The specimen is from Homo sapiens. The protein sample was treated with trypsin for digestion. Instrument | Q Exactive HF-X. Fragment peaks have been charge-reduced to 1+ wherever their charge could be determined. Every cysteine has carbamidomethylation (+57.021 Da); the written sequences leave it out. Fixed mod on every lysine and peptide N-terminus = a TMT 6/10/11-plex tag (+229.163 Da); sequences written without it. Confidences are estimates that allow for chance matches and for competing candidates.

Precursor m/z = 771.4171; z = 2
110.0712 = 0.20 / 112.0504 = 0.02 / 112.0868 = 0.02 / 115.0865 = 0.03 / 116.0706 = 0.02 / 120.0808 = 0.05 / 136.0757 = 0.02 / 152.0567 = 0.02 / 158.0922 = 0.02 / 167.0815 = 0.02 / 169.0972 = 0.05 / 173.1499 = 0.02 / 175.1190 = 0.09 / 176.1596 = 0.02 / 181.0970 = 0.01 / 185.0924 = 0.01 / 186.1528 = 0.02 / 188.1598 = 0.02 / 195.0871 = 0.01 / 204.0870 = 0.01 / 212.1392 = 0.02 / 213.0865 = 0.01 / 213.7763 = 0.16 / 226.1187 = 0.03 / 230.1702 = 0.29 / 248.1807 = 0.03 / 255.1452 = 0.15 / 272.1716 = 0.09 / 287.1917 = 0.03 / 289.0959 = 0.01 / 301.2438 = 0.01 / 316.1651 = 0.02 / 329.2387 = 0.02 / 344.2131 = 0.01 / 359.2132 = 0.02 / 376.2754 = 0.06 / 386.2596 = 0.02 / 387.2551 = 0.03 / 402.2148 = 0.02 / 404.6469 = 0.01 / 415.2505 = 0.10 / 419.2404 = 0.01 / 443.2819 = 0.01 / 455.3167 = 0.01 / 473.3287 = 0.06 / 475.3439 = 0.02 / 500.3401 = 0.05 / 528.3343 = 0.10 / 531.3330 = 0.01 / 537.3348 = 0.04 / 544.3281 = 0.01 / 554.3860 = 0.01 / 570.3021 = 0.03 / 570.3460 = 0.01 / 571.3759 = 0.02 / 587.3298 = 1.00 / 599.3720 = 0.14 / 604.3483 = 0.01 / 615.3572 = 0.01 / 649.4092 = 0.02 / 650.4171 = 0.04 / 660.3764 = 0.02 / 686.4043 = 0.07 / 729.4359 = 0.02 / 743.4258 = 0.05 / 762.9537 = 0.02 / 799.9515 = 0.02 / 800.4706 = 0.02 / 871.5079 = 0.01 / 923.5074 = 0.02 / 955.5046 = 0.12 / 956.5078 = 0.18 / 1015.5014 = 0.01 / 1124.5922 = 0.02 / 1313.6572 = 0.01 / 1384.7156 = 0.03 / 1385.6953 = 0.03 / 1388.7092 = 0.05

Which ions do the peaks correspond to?
587.3298 y(5), 230.1702 intact tag, 255.1452 y(2)-NH3, 599.3720 b(4), 955.5046 b(8), 415.2505 b(2), 528.3343 b(3), 272.1716 y(2), 175.1190 y(1), 686.4043 b(5), 169.0972 PA internal, 743.4258 b(6), 120.0808 imm(F), 500.3401 a(3), 570.3021 y(5)-NH3, 287.1917 b(1), 387.2551 a(2), 158.0922 y(1)-NH3, 402.2148 y(3)-NH3, 316.1651 PAF internal, 571.3759 a(4), 112.0868 imm(R-NH3), 419.2404 y(3), 185.0924 PD-CO internal, 213.0865 PD internal

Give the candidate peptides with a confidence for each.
{"GQLASGPDPAFPR": 0.99}